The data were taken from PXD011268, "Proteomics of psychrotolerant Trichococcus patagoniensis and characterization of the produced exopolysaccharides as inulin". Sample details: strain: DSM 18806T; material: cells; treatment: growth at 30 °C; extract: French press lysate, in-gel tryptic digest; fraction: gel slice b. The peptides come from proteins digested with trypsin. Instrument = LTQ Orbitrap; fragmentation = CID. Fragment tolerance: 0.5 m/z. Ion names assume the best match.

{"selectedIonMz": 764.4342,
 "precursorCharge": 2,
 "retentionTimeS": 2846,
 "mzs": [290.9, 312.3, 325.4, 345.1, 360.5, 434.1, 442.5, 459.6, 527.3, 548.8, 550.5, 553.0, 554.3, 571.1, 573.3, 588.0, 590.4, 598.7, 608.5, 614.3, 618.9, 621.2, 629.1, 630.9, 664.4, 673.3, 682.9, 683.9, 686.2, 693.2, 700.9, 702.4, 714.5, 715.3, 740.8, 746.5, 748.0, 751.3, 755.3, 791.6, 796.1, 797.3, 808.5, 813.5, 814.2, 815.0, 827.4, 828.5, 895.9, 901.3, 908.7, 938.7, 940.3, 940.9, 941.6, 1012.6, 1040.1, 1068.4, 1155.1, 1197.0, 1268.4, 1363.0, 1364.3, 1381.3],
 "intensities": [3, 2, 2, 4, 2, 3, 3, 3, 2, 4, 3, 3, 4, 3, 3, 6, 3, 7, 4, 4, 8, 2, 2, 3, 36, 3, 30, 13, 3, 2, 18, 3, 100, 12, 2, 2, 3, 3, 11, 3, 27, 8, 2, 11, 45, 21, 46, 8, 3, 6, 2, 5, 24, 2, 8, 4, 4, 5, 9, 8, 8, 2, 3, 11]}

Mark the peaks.
571.1: b5-NH3, 588.0: b5, 598.7: y10(2+), 664.4: y11(2+), 700.9: b6, 714.5: y6, 715.3: y6 isotope, 755.3: precursor-H2O(2+), 796.1: b7-H2O, 814.2: b7, 815.0: b7 isotope, 827.4: y7, 828.5: y7 isotope, 940.3: y8, 1040.1: b9, 1068.4: y9, 1155.1: b10, 1268.4: b11, 1381.3: b12

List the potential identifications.
SIMQQIIPEDLLK, probability 99%

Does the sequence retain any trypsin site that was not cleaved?
Zero.

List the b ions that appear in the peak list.
b5, b6, b7, b9, b10, b11 and b12.